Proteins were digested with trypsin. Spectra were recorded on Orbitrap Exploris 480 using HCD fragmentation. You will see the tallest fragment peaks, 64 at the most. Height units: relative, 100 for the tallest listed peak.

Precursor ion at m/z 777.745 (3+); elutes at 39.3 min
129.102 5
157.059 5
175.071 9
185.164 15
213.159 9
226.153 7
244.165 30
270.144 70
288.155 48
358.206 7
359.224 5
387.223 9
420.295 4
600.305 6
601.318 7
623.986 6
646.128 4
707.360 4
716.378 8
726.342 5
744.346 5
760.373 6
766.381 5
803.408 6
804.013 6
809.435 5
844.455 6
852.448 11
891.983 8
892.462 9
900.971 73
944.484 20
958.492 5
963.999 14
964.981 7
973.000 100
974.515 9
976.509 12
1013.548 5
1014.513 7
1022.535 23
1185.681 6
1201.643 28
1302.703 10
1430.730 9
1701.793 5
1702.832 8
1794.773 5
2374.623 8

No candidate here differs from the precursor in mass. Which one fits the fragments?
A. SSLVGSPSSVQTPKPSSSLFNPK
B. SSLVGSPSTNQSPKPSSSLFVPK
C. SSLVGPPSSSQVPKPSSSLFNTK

A: SSLVGSPSSVQTPKPSSSLFNPK. Compare the matched b and y ions: 13 for A, 9 for B and 6 for C.

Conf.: confident, 99%
Fragment ions:
mz,ion
973.000,y19^2+
900.971,y17^2+
270.144,b3-H2O
288.155,b3
244.165,y2
1201.643,y11
1022.535,y20^2+
944.484,y18^2+
185.164,int. LV-CO
963.999,y19-H2O^2+
976.509,y9
852.448,y16^2+
1302.703,y12
892.462,y17-NH3^2+
387.223,b4
175.071,b2
213.159,int. LV
891.983,y17-H2O^2+
358.206,y3
226.153,y2-H2O
1013.548,y20-H2O^2+
958.492,y9-H2O
129.102,y1-H2O
157.059,b2-H2O
707.360,y13-NH3^2+